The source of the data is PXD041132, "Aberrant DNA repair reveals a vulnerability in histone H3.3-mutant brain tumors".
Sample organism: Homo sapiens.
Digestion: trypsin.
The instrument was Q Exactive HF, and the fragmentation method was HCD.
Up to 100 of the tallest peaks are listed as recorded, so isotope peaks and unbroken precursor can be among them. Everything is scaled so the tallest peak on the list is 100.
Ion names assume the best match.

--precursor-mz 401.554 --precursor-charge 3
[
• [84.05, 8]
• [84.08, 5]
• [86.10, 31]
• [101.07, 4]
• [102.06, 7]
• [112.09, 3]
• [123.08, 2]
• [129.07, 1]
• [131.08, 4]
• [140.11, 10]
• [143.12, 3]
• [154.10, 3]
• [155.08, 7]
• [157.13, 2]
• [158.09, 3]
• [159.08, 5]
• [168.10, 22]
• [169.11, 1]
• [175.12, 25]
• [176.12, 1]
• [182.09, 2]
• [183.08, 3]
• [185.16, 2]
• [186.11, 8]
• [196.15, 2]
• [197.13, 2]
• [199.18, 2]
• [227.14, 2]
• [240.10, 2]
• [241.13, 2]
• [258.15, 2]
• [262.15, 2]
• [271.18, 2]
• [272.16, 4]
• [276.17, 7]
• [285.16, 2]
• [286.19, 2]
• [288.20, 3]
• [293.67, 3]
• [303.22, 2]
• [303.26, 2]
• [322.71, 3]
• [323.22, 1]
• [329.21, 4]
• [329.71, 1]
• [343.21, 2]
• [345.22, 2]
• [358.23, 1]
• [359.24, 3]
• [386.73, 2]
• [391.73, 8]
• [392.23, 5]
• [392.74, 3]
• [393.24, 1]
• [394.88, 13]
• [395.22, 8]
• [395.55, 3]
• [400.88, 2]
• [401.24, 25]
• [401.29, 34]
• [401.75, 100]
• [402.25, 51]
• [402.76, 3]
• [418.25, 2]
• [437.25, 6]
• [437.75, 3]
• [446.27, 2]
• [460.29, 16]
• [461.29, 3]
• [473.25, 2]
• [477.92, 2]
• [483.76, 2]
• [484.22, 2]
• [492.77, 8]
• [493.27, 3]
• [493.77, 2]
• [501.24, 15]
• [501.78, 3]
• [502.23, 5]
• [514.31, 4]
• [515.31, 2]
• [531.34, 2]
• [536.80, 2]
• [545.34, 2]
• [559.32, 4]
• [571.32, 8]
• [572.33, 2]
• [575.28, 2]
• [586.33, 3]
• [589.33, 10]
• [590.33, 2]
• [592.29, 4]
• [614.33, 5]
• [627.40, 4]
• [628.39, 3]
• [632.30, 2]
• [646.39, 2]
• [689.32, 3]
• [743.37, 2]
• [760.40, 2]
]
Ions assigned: 84.05 = E-H2O immonium, 86.10 = L/I immonium, 102.06 = E immonium, 112.09 = R-NH3 immonium, 158.09 = y1-NH3, 175.12 = y1, 176.12 = y1 isotope, 241.13 = b2-NH3, 258.15 = b2, 276.17 = y2, 460.29 = y3, 461.29 = y3 isotope, 473.25 = y7++, 484.22 = b4-NH3, 501.24 = b4, 571.32 = y4-H2O, 572.33 = y4-H2O isotope, 586.33 = a5, 589.33 = y4, 590.33 = y4 isotope, 614.33 = b5, 743.37 = b6
Proposed sequence: TRENLEK(+56.03)TR, very likely, 90%
Mods: propionylation on K7
Molecular formula: C49H87N17O18
Bonds covered: 6 of 8
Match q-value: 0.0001
Taxon: Homo sapiens
Precursor neutral mass: 1201.640 Da
Stretches of unproven order: T1-R2, E3-N4